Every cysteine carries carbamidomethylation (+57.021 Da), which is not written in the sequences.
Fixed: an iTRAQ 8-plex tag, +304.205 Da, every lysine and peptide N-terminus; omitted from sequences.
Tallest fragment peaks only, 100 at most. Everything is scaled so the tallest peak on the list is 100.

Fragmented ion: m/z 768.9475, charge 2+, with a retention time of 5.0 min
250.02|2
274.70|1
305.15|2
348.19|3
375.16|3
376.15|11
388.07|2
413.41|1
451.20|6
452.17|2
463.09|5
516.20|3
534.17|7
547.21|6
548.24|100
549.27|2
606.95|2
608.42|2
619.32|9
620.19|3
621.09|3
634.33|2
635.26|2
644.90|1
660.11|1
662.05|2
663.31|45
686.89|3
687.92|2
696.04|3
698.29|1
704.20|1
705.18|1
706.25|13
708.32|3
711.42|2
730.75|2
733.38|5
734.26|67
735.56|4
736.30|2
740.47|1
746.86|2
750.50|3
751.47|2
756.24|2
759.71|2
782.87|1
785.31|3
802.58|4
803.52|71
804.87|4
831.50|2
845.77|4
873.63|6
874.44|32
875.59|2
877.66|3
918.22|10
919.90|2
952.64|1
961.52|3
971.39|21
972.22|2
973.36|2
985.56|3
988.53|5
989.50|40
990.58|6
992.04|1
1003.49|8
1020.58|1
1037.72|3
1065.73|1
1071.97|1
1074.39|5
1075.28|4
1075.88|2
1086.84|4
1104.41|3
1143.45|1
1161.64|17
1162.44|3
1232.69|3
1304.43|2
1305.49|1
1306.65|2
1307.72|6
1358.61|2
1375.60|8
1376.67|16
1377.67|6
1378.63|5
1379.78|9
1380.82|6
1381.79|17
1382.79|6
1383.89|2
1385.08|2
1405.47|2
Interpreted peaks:
451.20,y1 +K
548.24,y2 +P
619.32,y3 +A
706.25,y4 +S
803.52,y5 +P
874.44,y6 +A
1003.49,y7 +E
1074.39,y8 +A
1161.64,y9 +S
376.15,b1 +A
463.09,b2 +S
534.17,b3 +A
663.31,b4 +E
734.26,b5 +A
918.22,b7 +PS
989.50,b8 +A
785.31,y5-H2O
985.56,y7-H2O
516.20,b3-H2O
971.39,b8-H2O
348.19,a1
452.17,y1 13C
549.27,y2 13C
620.19,y3 13C
875.59,y6 13C
972.22,b8-H2O 13C
990.58,b8 13C
1162.44,y9 13C
Candidate peptides: {"ASAEAPSAPK": "99%"}
Modifications: only the fixed ones | Calculated mass: 1535.8769 Da | Precursor error: +2.3 ppm | Explained intensity: 69% | Bonds covered: 9 of 9

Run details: Sample organism: Saccharomyces cerevisiae. The sample was digested using trypsin. Fragmented using CID. Fragments were measured at unit resolution, so match them within 0.5 m/z.